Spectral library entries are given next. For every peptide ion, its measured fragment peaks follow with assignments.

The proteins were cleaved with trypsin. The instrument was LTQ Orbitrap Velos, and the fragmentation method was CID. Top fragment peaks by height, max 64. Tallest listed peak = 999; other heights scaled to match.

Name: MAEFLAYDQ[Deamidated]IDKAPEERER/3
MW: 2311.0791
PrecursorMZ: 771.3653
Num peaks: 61
332.127 38 b3
347.203 36
348.155 15 internal-AEF
429.232 15
440.250 19
451.202 14 a4
479.194 24 b4
494.271 61
507.769 79 y8^2+
508.347 10
524.307 21
542.317 23
564.283 22 a5
565.307 13
592.277 21 b5
637.391 34
655.401 37
660.991 27 y16^3+
663.313 15 b6
666.851 50
675.355 121
675.856 999
677.851 11
686.345 66 y11^2+
693.350 13
698.002 41
704.006 73 y17^3+
724.419 29
727.686 44 y18^3+
742.430 44
743.859 62 y12^2+
750.897 43
753.403 10
759.902 21
800.388 102
825.389 158 y13^2+
852.404 12
860.908 306 y14^2+
887.419 118
917.449 148 y15^2+
972.509 19
982.477 14 y16-NH3^2+
990.984 126 y16^2+
1000.505 60
1010.523 13
1015.530 12
1025.540 16
1042.536 22
1043.543 55
1046.498 17 y17-H2O^2+
1055.505 122 y17^2+
1069.496 18 b18^2+
1069.980 11
1091.028 58 y18^2+
1096.565 22
1097.567 42
1113.587 26
1190.617 35
1291.641 10
1295.633 23
1350.712 21
Est. probability: 0.85

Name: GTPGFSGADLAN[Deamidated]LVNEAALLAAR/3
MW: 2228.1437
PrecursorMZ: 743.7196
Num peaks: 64
246.155 296 y2
317.192 735 y3
430.276 902 y4
460.218 102 b5
464.764 104 y9^2+
514.298 39 y10^2+
543.361 560 y5
567.274 56
570.836 38 y11^2+
572.288 80
601.787 139
614.397 508 y6
628.350 48 y12^2+
642.309 60
651.319 337
663.871 45 y13^2+
675.309 43 b8
685.027 107
685.429 341 y7
685.693 195
691.030 540 y21^3+
693.827 75
708.828 38
729.345 70
764.866 121
772.471 77
772.864 312
799.375 58
800.371 62
808.381 339
814.479 106 y8
821.405 124
834.899 71
835.391 123
841.949 63 y17^2+
843.899 763
877.949 241
885.459 69
885.972 99
891.434 118
900.443 852
903.407 55
904.430 41
911.503 71
913.473 141
920.559 97
928.519 412 y9
930.539 43
947.979 110
948.479 142
956.983 999
974.456 78 b11
983.501 87
992.505 736
1019.521 46
1027.587 62 y10
1028.023 167
1036.045 187 y21^2+
1089.492 82 b12
1090.464 39
1132.672 58
1143.574 39
1202.566 88 b13
1301.636 130 b14
Est. probability: 0.99

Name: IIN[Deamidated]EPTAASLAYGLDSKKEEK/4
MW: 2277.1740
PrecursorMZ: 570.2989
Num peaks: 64
199.108 33 internal-PT
199.180 244 a2
217.081 35 internal-N[Deamidated]E-CO
227.102 105 internal-EP
227.175 191 b2
245.076 67 internal-N[Deamidated]E
246.156 51
326.170 127
345.223 59
356.218 32
361.689 74
395.202 50
396.240 65
406.213 32
439.255 76
440.723 43
451.704 42
453.755 51
458.305 30
471.241 29 b4
489.928 58 y13^3+
497.265 106
506.269 30
513.605 45 y14^3+
513.939 46 y14^3+ M+1
517.280 68 y9^2+
537.286 55 y15^3+
541.787 59
547.798 36
558.819 57
559.317 77
597.314 97
598.810 191 y10^2+
603.318 806 y17^3+
605.271 40
634.331 295 y11^2+
640.329 43
651.334 33 b6-H2O
666.338 49
668.346 37 b19^3+
672.667 71
678.671 312
684.674 999 y19^3+
690.870 89 y12^2+
700.407 119
716.368 42
717.028 33
720.297 27
722.367 126 y20^3+
734.387 197 y13^2+
740.371 53
747.368 32
769.906 127 y14^2+
779.426 45
805.425 88 y15^2+
813.492 137
880.439 39 b9-H2O
894.426 54
895.464 37 y17-H2O^2+
904.473 398 y17^2+
908.465 114
912.559 181
920.406 28
926.461 53
Est. probability: 0.95

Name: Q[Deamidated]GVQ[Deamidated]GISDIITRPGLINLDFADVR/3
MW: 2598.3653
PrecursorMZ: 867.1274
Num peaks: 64
274.186 59 y2
423.262 49
454.191 74 b5-H2O
480.280 87
539.279 47
567.276 103 b6-H2O
585.286 63 b6
607.317 72 y5
617.824 50
635.836 134 b12^2+
650.386 111
654.303 46 b7-H2O
658.394 47
665.360 212 y12^2+
665.860 219 y12^2+ M+1
722.339 76 y6
743.410 171 y13^2+
743.911 218 y13^2+ M+1
746.365 48
747.372 49
764.379 79
765.387 82
769.418 66 b15^2+
772.419 54
793.934 205 y14^2+
796.465 999
802.395 46
803.391 46
820.400 86
821.506 58
825.960 68 b16^2+
850.479 261 y15^2+
882.418 51 b9-H2O
907.021 86 y16^2+
907.520 143 y16^2+ M+1
909.545 104
915.481 280
933.490 516
949.465 94 y8
964.538 218 y17^2+
965.542 277
966.563 75
995.500 50 b10-H2O
1008.049 530 y18^2+
1008.549 800 y18^2+ M+1
1013.514 48 b10
1062.546 68 y9
1064.596 55 y19^2+
1065.093 92 y19^2+ M+1
1074.604 116
1077.610 48
1078.664 61
1079.521 70
1093.102 258 y20^2+
1114.553 48 b11
1157.623 189 y21^2+
1163.607 87 b22^2+
1249.656 49
1252.660 62 b12-H2O
1270.672 80 b12
1306.670 45
1329.711 193 y12
1497.814 51
1498.814 66
Est. probability: 0.95